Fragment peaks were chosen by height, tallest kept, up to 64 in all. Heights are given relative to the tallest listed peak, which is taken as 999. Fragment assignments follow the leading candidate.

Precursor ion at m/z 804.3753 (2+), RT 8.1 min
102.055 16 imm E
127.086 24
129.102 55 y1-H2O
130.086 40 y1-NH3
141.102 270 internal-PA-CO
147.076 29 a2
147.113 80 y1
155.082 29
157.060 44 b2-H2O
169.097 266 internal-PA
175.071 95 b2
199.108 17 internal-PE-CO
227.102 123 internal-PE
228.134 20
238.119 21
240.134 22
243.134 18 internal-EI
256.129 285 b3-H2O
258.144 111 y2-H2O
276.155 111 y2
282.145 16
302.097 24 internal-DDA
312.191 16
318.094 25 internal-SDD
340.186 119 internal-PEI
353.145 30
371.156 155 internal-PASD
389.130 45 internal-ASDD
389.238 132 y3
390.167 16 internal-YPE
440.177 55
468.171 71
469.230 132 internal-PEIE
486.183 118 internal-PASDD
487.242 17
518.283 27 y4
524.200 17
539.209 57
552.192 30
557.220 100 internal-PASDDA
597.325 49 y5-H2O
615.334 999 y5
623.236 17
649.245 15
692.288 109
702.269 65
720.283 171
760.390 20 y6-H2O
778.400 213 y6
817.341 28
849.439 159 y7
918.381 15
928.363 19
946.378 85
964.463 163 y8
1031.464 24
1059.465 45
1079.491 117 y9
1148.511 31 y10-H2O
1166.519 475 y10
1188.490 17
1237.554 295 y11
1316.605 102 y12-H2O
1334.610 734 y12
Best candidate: SSVPASDDAYPEIEK
Confidence in the match: confident
PTMs: none | Precursor mass error: -0.1 ppm | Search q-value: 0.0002 | Precursor neutral mass: 1606.736 Da

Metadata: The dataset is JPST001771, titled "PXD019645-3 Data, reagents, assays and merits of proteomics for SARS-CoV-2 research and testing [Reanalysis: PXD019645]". The sample: material: cells. Digest: trypsin. What were the spectra measured on? Orbitrap Fusion Lumos.